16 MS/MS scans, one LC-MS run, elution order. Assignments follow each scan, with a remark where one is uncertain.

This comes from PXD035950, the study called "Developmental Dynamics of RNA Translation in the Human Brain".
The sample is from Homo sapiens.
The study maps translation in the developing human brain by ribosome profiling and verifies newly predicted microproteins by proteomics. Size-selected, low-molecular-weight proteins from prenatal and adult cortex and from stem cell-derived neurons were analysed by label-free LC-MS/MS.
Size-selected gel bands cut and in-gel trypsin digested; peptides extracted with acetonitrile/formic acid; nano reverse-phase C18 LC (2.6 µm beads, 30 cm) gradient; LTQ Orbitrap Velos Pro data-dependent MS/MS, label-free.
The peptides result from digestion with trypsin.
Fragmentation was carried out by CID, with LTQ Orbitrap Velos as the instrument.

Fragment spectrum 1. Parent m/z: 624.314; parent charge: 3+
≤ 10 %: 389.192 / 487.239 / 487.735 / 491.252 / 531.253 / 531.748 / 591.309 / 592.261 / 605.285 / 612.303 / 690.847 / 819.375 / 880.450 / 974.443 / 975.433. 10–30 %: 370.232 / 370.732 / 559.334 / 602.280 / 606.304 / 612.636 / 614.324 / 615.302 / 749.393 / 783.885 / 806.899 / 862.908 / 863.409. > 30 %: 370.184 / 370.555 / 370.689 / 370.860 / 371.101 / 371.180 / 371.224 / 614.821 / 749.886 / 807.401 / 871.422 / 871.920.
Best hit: KEDLRPSAPQ[Deamidated]QEGEASK
Match probability: 0.40
Other possibilities: KEDLRPSAPQQ[Deamidated]EGEASK (0.30)
Fragment ions (top candidate): 487.735 y9^2, 491.252 y5, 602.280 y6-H2O, 690.847 b12^2, 749.886 y14^2, 783.885 b14^2, 807.401 y15^2, 862.908 b16^2, 863.409 y16-NH3^2, 871.920 y16^2, 880.450 b8-NH3, 974.443 y9

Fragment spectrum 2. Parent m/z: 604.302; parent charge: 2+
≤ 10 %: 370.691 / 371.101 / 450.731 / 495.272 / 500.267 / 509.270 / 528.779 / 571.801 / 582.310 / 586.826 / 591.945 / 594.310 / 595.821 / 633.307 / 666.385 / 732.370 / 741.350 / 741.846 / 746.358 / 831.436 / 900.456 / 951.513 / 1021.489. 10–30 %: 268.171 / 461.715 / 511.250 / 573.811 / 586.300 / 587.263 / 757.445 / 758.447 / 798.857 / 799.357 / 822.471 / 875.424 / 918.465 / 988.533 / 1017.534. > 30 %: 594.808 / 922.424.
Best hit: VSVPTHPEAVGD
Match probability: 0.90
Fragment ions: 450.731 b9-H2O^2, 461.715 y9^2, 500.267 b10-H2O^2, 509.270 b10^2, 511.250 y10^2, 528.779 b11-H2O^2, 587.263 y6, 900.456 b9-H2O, 918.465 b9, 922.424 y9, 1017.534 b10, 1021.489 y10

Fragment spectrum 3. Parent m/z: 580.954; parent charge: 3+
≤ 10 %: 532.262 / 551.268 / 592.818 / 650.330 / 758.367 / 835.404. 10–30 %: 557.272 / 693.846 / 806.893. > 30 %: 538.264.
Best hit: AGPESDAQYQ[Deamidated]FTGIKK
Match probability: 0.40
Other possibilities: AGPESDAQ[Deamidated]YQFTGIKK (0.40)
Fragment ions (top candidate): 538.264 y14^3, 557.272 y15^3, 592.818 y10^2, 650.330 y11^2, 693.846 y12^2, 758.367 y13^2, 806.893 y14^2, 835.404 y15^2

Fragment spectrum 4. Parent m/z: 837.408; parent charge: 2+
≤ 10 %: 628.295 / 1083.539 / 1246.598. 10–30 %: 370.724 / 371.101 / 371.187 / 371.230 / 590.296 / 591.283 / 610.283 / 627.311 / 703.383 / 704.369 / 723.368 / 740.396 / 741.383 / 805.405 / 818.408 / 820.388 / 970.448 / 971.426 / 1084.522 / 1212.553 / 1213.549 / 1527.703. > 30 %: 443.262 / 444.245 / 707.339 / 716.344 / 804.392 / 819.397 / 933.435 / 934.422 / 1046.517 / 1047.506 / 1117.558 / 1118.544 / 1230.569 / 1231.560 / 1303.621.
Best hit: LEQGQAIDDLM[Oxidation]PAQ[Deamidated]K
Match probability: 0.90
Fragment ions: 444.245 y4, 591.283 y5, 610.283 b6-NH3, 627.311 b6, 704.369 y6, 707.339 y13-H2O^2, 716.344 y13^2, 723.368 b7-NH3, 740.396 b7, 805.405 prec-CH4SO^2, 819.397 y7, 934.422 y8, 970.448 b9, 1047.506 y9, 1083.539 b10, 1118.544 y10, 1212.553 b11-H2O, 1213.549 b11-NH3, 1230.569 b11, 1246.598 y11, 1303.621 y12, 1527.703 b14

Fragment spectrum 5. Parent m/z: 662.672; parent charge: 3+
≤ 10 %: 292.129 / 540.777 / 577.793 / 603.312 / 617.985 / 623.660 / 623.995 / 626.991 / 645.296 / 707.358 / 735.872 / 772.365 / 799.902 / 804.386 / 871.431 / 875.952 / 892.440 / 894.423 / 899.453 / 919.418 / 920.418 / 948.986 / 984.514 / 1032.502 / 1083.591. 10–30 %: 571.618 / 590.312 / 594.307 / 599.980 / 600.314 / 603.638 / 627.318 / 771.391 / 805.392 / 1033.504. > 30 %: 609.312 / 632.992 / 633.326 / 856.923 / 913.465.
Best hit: TKEQASHLGGAVFSGAGNIAA
Match probability: 0.90
Fragment ions: 292.129 internal FSG, 540.777 b11^2, 590.312 b12^2, 707.358 b14^2, 735.872 b15^2, 771.391 b16^2, 799.902 b17^2, 856.923 b18^2, 913.465 b19^2, 948.986 b20^2

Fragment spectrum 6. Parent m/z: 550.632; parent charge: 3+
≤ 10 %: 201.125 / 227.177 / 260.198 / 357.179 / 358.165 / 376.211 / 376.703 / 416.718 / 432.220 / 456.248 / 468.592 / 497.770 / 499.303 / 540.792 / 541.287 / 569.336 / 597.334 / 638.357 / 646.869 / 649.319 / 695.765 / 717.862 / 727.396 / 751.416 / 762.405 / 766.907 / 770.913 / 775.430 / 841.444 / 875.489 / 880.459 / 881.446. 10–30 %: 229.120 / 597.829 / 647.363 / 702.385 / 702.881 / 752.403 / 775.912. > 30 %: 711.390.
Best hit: VEQVLSLEPQ[Deamidated]HELK
Match probability: 0.90
Fragment ions: 201.125 a2, 229.120 b2, 260.198 y2, 357.179 b3, 376.703 y6^2, 432.220 y7-H2O^2, 456.248 b4, 497.770 y8^2, 541.287 y9^2, 569.336 b5, 597.829 y10^2, 638.357 b6-H2O, 647.363 y11^2, 702.385 y12-H2O^2, 702.881 y12-NH3^2, 711.390 y12^2, 752.403 y6, 766.907 y13-H2O^2, 775.912 y13^2, 881.446 y7

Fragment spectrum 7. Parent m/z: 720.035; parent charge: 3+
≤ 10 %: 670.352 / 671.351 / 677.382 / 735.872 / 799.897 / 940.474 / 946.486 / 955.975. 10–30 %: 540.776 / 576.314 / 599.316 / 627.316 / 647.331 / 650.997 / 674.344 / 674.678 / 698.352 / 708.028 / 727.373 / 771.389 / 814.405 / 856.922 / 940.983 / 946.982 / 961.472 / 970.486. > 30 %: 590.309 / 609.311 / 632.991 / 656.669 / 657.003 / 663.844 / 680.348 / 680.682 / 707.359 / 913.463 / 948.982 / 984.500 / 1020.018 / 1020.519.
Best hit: TKEQASHLGGAVFSGAGNIAAAT
Match probability: 0.99
Fragment ions: 540.776 b11^2, 590.309 b12^2, 599.316 y7-H2O, 663.844 b13^2, 670.352 y8-H2O, 698.352 b14-H2O^2, 707.359 b14^2, 727.373 y9-H2O, 735.872 b15^2, 771.389 b16^2, 799.897 b17^2, 814.405 y10-H2O, 856.922 b18^2, 913.463 b19^2, 940.474 b20-NH3^2, 948.982 b20^2, 955.975 y21-H2O^2, 961.472 y11-H2O, 984.500 b21^2, 1020.018 b22^2, 1020.519 y22-NH3^2

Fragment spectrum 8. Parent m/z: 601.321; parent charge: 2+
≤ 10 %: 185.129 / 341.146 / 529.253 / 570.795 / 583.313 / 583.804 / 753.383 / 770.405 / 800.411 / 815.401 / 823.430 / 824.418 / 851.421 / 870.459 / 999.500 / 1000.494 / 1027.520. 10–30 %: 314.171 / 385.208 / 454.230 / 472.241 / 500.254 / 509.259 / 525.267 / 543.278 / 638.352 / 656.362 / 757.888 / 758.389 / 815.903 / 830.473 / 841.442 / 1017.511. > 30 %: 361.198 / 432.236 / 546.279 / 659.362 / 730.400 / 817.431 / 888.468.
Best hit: ALQ[Deamidated]ASALNAWR
Match probability: 0.99
Fragment ions: 185.129 b2, 314.171 b3, 361.198 y2, 385.208 b4, 432.236 y3, 454.230 b5-H2O, 472.241 b5, 500.254 y9-H2O^2, 509.259 y9^2, 525.267 b6-H2O, 529.253 y4-NH3, 543.278 b6, 546.279 y4, 638.352 b7-H2O, 656.362 b7, 659.362 y5, 730.400 y6, 753.383 b8-NH3, 770.405 b8, 800.411 y7-NH3, 817.431 y7, 823.430 b9-H2O, 824.418 b9-NH3, 841.442 b9, 870.459 y8-H2O, 888.468 y8, 999.500 y9-H2O, 1000.494 y9-NH3, 1017.511 y9, 1027.520 b10

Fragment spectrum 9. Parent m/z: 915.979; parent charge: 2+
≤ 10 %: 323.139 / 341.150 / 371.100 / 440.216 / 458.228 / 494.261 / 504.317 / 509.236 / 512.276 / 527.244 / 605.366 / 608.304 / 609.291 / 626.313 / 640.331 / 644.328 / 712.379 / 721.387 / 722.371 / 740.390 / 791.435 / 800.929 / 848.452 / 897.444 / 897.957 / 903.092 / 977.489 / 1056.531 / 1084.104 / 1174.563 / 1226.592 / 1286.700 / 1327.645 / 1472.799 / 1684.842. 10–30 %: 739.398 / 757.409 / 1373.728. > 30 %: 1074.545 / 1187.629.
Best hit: Q[Deamidated]TQVSVLPEGGETPLFK
Match probability: 0.95
Fragment ions: 341.150 b3-H2O, 440.216 b4-H2O, 458.228 b4, 504.317 y4, 527.244 b5-H2O, 605.366 y5, 626.313 b6-H2O, 644.328 b6, 739.398 b7-H2O, 740.390 b7-NH3, 757.409 b7, 791.435 y7, 800.929 y15^2, 848.452 y8, 977.489 y9, 1056.531 y10-H2O, 1074.545 y10, 1187.629 y11, 1226.592 b12, 1286.700 y12, 1327.645 b13, 1373.728 y13, 1472.799 y14, 1684.842 b16

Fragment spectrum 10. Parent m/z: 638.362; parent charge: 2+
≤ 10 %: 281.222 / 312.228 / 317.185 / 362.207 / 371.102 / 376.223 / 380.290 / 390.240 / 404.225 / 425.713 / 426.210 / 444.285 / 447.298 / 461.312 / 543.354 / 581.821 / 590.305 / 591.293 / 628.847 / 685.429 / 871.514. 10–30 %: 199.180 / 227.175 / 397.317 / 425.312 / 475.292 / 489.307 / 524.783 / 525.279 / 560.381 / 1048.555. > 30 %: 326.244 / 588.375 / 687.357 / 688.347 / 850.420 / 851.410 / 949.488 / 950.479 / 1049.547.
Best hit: LLVVYPWTQ[Deamidated]R
Match probability: 0.90
Fragment ions: 199.180 a2, 227.175 b2, 312.228 internal LVV, 326.244 b3, 362.207 internal VVY, 397.317 a4, 425.312 b4, 426.210 y6^2, 475.292 internal LVVY, 525.279 y8^2, 560.381 a5, 581.821 y9^2, 588.375 b5, 591.293 y4, 685.429 b6, 688.347 y5, 851.410 y6, 871.514 b7, 950.479 y7, 1049.547 y8

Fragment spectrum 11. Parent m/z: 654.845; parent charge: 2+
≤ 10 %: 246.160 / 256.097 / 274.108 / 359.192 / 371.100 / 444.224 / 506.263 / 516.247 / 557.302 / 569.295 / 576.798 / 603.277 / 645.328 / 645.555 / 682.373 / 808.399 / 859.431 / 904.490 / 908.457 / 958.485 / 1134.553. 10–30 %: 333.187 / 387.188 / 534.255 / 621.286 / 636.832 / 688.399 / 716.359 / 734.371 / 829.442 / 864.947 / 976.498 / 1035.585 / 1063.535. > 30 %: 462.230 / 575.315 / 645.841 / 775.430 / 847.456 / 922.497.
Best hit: GSEIFSLLESAR
Match probability: 0.99
Fragment ions: 333.187 y3, 359.192 a4, 387.188 b4, 444.224 y4-H2O, 462.230 y4, 506.263 a5, 516.247 b5-H2O, 534.255 b5, 557.302 y5-H2O, 575.315 y5, 603.277 b6-H2O, 621.286 b6, 645.841 prec-H2O^2, 688.399 y6, 716.359 b7-H2O, 734.371 b7, 775.430 y7, 829.442 b8-H2O, 847.456 b8, 904.490 y8-H2O, 922.497 y8, 958.485 b9-H2O, 976.498 b9, 1035.585 y9, 1063.535 b10

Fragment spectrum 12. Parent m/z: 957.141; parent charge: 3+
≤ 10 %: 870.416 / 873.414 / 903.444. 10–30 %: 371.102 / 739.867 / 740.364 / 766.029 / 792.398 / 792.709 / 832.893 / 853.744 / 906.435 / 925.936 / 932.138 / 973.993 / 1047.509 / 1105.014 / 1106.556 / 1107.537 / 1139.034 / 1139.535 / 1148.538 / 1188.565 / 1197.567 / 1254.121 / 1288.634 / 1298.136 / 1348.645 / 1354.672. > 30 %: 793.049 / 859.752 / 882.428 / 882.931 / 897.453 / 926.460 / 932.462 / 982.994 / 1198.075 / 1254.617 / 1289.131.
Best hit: HVGDLGNVTADKDGVADVSIEDSVISLSG
Match probability: 0.90
Fragment ions: 739.867 b15^2, 740.364 b15^2+i, 792.398 b8, 832.893 b17^2, 873.414 b18-H2O^2, 882.428 b18^2, 882.931 b18^2+i, 906.435 y9, 925.936 b19^2, 973.993 b20-NH3^2, 1106.556 y11, 1139.034 b23-H2O^2, 1139.535 b23-NH3^2, 1188.565 b24-H2O^2, 1197.567 b24^2, 1198.075 b24^2+i, 1254.121 b25^2, 1288.634 y26^2, 1289.131 b26-NH3^2

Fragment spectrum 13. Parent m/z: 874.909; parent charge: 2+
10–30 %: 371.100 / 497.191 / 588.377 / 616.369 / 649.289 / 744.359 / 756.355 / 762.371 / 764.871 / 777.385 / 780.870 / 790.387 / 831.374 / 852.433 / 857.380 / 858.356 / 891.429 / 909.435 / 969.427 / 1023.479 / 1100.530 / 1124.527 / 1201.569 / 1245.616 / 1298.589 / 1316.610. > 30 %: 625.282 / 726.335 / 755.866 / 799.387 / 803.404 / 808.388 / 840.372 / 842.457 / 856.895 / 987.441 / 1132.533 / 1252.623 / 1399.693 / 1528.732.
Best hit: STLMDTLFNTKFESD
Match probability: 0.99
Fragment ions: 497.191 y4, 625.282 y5, 649.289 b6, 726.335 y6, 744.359 b7-H2O, 755.866 b13-H2O^2, 756.355 b13-NH3^2, 762.371 b7, 764.871 b13^2, 780.870 y13^2, 799.387 b14-H2O^2, 808.388 b14^2, 840.372 y7, 891.429 b8-H2O, 909.435 b8, 969.427 y8-H2O, 987.441 y8, 1023.479 b9, 1100.530 y9, 1124.527 b10, 1201.569 y10, 1252.623 b11, 1298.589 y11-H2O, 1316.610 y11, 1399.693 b12, 1528.732 b13

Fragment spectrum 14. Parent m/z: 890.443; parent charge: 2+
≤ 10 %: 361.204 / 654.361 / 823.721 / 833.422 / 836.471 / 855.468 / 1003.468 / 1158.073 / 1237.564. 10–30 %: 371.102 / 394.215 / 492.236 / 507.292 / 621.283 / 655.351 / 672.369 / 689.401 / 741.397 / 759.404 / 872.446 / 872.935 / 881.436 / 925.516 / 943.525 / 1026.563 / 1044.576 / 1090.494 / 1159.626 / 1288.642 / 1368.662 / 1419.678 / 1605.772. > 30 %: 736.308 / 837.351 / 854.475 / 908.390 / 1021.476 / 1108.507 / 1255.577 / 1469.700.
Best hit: NPVTIFSLATN[Deamidated]EMWR
Match probability: 0.99
Fragment ions: 361.204 y2, 394.215 b4-H2O, 492.236 y3, 507.292 b5-H2O, 621.283 y4, 654.361 b6-H2O, 655.351 b6-NH3, 672.369 b6, 736.308 y5, 741.397 b7-H2O, 759.404 b7, 833.422 y14^2, 837.351 y6, 854.475 b8-H2O, 855.468 b8-NH3, 881.436 prec-H2O^2, 908.390 y7, 925.516 b9-H2O, 943.525 b9, 1003.468 y8-H2O, 1021.476 y8, 1026.563 b10-H2O, 1044.576 b10, 1090.494 y9-H2O, 1108.507 y9, 1237.564 y10-H2O, 1255.577 y10, 1288.642 b12, 1368.662 y11, 1419.678 b13, 1469.700 y12, 1605.772 b14

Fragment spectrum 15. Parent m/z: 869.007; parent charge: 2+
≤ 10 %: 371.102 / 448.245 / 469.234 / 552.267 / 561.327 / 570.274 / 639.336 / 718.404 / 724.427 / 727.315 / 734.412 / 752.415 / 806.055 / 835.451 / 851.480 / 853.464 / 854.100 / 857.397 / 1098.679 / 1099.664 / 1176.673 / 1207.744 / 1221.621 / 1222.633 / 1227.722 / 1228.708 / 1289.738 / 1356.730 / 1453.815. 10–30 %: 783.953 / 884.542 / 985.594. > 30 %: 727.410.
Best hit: GLLPEELTPLILATQ[Deamidated]K
Match probability: 0.95
Fragment ions: 448.245 y4, 561.327 y5, 570.274 internal PEELT, 639.336 b6, 718.404 y13-H2O^2, 724.427 a7, 727.410 y13^2, 734.412 b7-H2O, 752.415 b7, 783.953 y14^2, 835.451 b8-H2O, 853.464 b8, 884.542 y8, 985.594 y9, 1098.679 y10, 1176.673 b11, 1227.722 y11, 1453.815 y13

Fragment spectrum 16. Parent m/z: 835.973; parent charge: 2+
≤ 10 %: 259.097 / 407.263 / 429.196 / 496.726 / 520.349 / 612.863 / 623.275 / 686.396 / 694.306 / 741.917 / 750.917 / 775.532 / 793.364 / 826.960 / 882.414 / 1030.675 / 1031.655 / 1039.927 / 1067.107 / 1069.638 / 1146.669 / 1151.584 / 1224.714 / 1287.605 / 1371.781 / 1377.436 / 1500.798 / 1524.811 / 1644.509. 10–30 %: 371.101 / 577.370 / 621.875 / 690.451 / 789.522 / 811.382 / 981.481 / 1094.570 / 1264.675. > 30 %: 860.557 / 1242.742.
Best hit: AVQ[Deamidated]Q[Deamidated]PDGLAVLGIFLK
Match probability: 0.98
Fragment ions: 407.263 y3, 429.196 b4, 520.349 y4, 577.370 y5, 621.875 y12^2, 686.396 y13^2, 690.451 y6, 741.917 y14-H2O^2, 750.917 y14^2, 789.522 y7, 793.364 b8-H2O, 811.382 b8, 826.960 prec-H2O^2, 860.557 y8, 882.414 b9, 981.481 b10, 1094.570 b11, 1151.584 b12, 1242.742 y12, 1264.675 b13, 1371.781 y13